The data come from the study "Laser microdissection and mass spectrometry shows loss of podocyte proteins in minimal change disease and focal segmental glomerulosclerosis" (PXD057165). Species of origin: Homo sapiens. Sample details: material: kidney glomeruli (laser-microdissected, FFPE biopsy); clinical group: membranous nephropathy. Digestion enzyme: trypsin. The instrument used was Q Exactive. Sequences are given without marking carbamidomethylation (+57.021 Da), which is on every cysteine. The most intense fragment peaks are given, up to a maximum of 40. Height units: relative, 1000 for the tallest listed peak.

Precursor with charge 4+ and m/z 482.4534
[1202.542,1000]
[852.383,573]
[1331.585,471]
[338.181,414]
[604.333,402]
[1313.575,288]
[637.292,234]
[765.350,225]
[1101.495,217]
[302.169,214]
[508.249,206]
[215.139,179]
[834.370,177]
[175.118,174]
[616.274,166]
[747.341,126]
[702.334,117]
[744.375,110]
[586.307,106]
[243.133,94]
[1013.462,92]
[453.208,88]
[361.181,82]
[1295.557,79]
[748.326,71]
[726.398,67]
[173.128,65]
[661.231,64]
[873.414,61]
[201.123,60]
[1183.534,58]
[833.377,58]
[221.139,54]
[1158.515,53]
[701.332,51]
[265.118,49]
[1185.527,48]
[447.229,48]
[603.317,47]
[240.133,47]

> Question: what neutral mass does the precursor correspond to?
1925.784 Da = 4 × (m/z − 1.00728).

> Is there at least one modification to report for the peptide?
No, none.

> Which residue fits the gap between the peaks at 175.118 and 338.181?
It works out to 163.063, which fits tyrosine (Y) (residue mass 163.063).

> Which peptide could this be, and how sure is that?
CDRDNTEYEKYDYR
Conf.: very high, 99%

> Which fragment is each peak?
175.12 y1 +R; 338.18 y2 +Y; 453.21 y3 +D; 616.27 y4 +Y; 744.38 y5 +K; 873.41 y6 +E; 748.33 y11++; 661.23 b5

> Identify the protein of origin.
Exostosin-1 (EXT1, Q16394), residues 312 to 325.